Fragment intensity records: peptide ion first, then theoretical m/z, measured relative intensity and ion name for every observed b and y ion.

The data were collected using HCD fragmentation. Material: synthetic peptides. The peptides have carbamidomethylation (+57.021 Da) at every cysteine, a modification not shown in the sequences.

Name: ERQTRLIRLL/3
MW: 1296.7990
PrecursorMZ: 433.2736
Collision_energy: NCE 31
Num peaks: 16
132.1019 33 y1
245.1860 14 y2
286.1510 16 b2
314.2312 5 y5++
336.1828 56 b5++
392.2818 19 y6++
392.7249 19 b6++
401.2871 33 y3
414.2096 14 b3
442.8056 44 y7++
449.2669 23 b7++
506.8349 100 y8++
514.3712 74 y4
515.2573 9 b4
527.3174 9 b8++
627.4552 56 y5

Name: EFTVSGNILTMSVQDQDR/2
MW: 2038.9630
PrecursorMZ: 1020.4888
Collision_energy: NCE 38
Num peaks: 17
175.1190 87 y1
277.1183 35 b2
290.1459 8 y2
378.1660 36 b3
418.2045 100 y3
533.2314 25 y4
661.2900 24 y5
760.3584 10 y6
847.3904 56 y7
848.4149 21 b8
978.4309 56 y8
1079.4786 92 y9
1192.5626 85 y10
1193.5870 29 b11
1305.6467 33 y11
1476.7111 27 y13
1563.7432 29 y14

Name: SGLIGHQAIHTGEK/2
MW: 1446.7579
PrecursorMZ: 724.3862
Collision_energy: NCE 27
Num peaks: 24
147.1128 13 y1
258.1448 78 b3
333.1768 37 y3
371.2289 9 b4
428.2504 8 b5
434.2245 42 y4
510.7647 37 y9++
539.2755 55 y10++
565.3093 32 b6
571.2834 38 y5
586.8122 9 b12++
595.8174 55 y11++
651.3335 76 b13++
652.3595 24 y12++
684.3675 9 y6
693.3679 24 b7
755.4046 42 y7
764.4050 25 b8
877.4890 37 b9
883.4632 43 y8
1014.5479 32 b10
1020.5221 37 y9
1077.5436 100 y10
1190.6277 9 y11

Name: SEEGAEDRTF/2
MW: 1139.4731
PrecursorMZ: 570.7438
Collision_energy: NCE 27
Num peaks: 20
166.0863 9 y1
217.0819 100 b2
267.1339 5 y2
346.1245 20 b3
369.6745 3 y6++
398.1852 1 y7++
403.1460 5 b4
423.2350 10 y3
462.7065 13 y8++
474.1831 5 b5
488.2043 2 b9++
527.2278 2 y9++
538.2620 27 y4
603.2256 1 b6
667.3046 35 y5
738.3417 17 y6
795.3632 69 y7
874.3537 2 b8
924.4058 65 y8
975.4014 2 b9

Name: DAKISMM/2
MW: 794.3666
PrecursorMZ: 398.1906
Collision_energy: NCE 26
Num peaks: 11
150.0583 100 y1
187.0713 8 b2
258.1448 2 b5++
281.0988 9 y2
315.1663 7 b3
368.1308 2 y3
428.2504 10 b4
515.2824 41 b5
609.3099 25 y5
646.3229 31 b6
680.3470 1 y6

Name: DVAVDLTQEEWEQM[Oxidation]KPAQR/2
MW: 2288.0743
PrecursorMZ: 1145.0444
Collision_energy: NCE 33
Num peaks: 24
175.1190 12 y1
215.1026 37 b2
286.1397 86 b3
385.2082 22 b4
471.2674 100 y4
500.2351 18 b5
599.3624 27 y5
613.3192 12 b6
714.3668 13 b7
746.3978 11 y6
838.8885 8 y13++
874.4564 16 y7
895.4305 14 y14++
952.9440 14 y15++
1002.4782 8 y16++
1003.4990 16 y8
1100.5106 6 b10
1189.5782 23 y9
1318.6208 18 y10
1447.6635 15 y11
1575.7220 13 y12
1676.7697 17 y13
1789.8538 7 y14
1904.8807 6 y15

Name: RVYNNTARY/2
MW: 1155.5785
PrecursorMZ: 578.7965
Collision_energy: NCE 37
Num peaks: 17
182.0812 28 y1
256.1768 22 b2
324.1666 11 b5++
338.1823 11 y2
374.6905 11 b6++
409.2194 11 y3
419.2401 22 b3
488.2596 78 b8++
510.2671 11 y4
533.2831 50 b4
624.3100 22 y5
647.3260 72 b5
738.3529 72 y6
748.3737 56 b6
819.4108 72 b7
901.4163 100 y7
1000.4847 67 y8

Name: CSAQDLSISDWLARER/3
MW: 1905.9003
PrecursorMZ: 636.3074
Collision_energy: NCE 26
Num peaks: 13
175.1190 3 y1
248.0699 19 b2
319.1071 12 b3
415.7352 9 y6++
447.1656 2 b4
516.7647 6 y8++
573.3067 9 y9++
616.8228 36 y10++
673.3647 31 y11++
730.8782 49 y12++
794.9075 54 y13++
830.4261 100 y14++
873.9421 31 y15++

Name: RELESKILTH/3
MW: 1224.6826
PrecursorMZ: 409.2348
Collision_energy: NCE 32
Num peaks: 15
156.0768 100 y1
257.1244 55 y2
286.1510 20 b2
306.1974 5 y5++
349.7134 7 y6++
370.2085 32 y3
399.2350 32 b3
428.7480 8 b7++
483.2926 29 y4
485.2900 2 b8++
528.2776 63 b4
615.3097 34 b5
698.4196 3 y6
743.4046 31 b6
856.4887 3 b7

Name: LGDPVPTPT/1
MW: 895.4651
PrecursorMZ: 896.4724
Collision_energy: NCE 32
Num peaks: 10
171.1128 2 b2
217.1183 100 y2
286.1397 7 b3
318.1660 5 y3
383.1925 12 b4
415.2187 39 y4
482.2609 21 b5
579.3137 1 b6
611.3399 4 y6
680.3614 7 b7

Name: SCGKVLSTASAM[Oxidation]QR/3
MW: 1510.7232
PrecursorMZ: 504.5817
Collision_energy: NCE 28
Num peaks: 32
175.1190 4 y1
225.6101 2 y3++
248.0699 18 b2
261.1287 6 y4++
303.1775 8 y2
304.6447 15 y5++
305.0914 2 b3
323.1731 4 b6++
340.1632 9 y6++
366.6891 3 b7++
390.6871 4 y7++
417.2129 4 b8++
433.1864 4 b4
434.2031 2 y8++
450.2129 24 y3
452.7315 4 b9++
496.2475 3 b10++
521.2501 33 y4
532.2548 11 b5
608.2820 100 y5
632.8375 21 y12++
645.3389 17 b6
679.3192 38 y6
712.8528 3 y13++
732.3709 12 b7
780.3669 11 y7
833.4186 11 b8
867.3989 9 y8
904.4557 6 b9
980.4830 3 y9
991.4877 1 b10
1079.5514 2 y10

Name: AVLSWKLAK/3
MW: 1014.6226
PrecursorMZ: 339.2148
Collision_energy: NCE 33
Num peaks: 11
147.1128 73 y1
171.1128 38 b2
218.1499 63 y2
323.2078 8 y5++
331.2340 94 y3
366.7238 23 y6++
423.2658 5 y7++
459.3289 75 y4
645.4083 47 y5
732.4403 100 y6
845.5244 9 y7

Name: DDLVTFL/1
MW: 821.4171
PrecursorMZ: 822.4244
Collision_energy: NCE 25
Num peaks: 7
279.1703 12 y2
344.1452 100 b3
380.2180 48 y3
443.2137 93 b4
479.2864 12 y4
544.2613 87 b5
691.3297 38 b6